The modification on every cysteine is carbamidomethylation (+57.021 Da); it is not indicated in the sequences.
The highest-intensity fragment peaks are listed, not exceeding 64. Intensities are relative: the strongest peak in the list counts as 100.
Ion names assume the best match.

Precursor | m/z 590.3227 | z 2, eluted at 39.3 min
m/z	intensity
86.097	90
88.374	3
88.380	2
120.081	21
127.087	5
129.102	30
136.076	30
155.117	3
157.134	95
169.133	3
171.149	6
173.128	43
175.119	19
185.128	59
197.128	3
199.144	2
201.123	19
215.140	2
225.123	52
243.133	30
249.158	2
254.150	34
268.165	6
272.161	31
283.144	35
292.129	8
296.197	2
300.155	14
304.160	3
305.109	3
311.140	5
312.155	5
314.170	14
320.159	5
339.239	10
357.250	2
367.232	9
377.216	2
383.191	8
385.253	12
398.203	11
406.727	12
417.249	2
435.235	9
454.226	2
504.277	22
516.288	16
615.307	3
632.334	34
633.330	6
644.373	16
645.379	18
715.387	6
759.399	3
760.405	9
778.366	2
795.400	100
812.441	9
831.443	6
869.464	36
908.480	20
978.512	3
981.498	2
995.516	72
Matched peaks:
* 175.119 = y1
* 304.160 = y2
* 417.249 = y3
* 504.277 = y4
* 632.334 = y5
* 795.400 = y6
* 398.203 = y6(2+)
* 908.480 = y7
* 995.516 = y8
* 185.128 = b2
* 272.161 = b3
* 615.307 = y5-NH3
* 778.366 = y6-NH3
* 254.150 = b3-H2O
* 367.232 = b4-H2O
* 157.134 = a2
* 173.128 = LS-CO internal
* 201.123 = LS internal
* 215.140 = LE-CO internal
* 225.123 = LE-H2O internal
* 243.133 = LE internal
* 292.129 = YQ internal
* 86.097 = imm. L/I
* 136.076 = imm. Y
Best candidate: ALSIYQSLER [near certain, 99%]
PTMs: none
Formula: C52H86N14O17
Monoisotopic mass: 1178.6295 Da
Mass error: +1.1 ppm
Intensity explained: 69%
Bond coverage: 8 of 9
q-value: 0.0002
Taxon: Psylliodes chrysocephalus

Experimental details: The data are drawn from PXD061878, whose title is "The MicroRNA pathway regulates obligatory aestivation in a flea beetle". The sample was sourced from Psylliodes chrysocephalus. The sample: material: whole body, adult females (pool of 4). Proteins were cut into peptides with trypsin. Instrument: Q Exactive (fragmentation by HCD).